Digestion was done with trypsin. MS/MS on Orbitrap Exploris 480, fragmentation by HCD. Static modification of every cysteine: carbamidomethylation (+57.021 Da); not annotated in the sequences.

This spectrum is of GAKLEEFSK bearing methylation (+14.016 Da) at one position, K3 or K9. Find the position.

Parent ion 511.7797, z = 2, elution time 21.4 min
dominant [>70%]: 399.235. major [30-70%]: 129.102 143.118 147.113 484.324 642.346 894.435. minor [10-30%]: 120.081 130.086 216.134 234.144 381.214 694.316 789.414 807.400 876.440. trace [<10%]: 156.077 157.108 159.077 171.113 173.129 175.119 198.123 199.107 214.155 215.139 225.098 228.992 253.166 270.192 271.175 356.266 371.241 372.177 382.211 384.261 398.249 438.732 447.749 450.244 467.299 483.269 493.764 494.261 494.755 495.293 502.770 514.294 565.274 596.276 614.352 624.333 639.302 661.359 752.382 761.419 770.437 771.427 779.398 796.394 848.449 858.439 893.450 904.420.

The ion evidence from y1+ at 147.113, y2+ at 234.144 and b6+ at 642.346 matches a modified K3 and not a modification on K9. K3 is the modified position, so the peptide reads GAK[+14.0157]LEEFSK.

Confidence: 90%
Ions assigned: 129.102 -> y1-H2O+ | 642.346 -> b6+ | 147.113 -> y1+ | 120.081 -> imm. F | 234.144 -> y2+ | 130.086 -> y1-NH3+ | 789.414 -> b7+ | 876.440 -> b8+ | 216.134 -> y2-H2O+ | 381.214 -> y3+ | 761.419 -> a7+ | 384.261 -> b4+ | 752.382 -> y6+ | 502.770 -> prec-H2O++ | 447.749 -> y7++ | 858.439 -> b8-H2O+ | 639.302 -> y5+ | 271.175 -> b3+ | 614.352 -> a6+ | 438.732 -> b8++ | 253.166 -> b3-H2O+ | 483.269 -> y8++ | 356.266 -> a4+ | 848.449 -> a8+ | 624.333 -> b6-H2O+ | 372.177 -> int. LEE | 495.293 -> b5-H2O+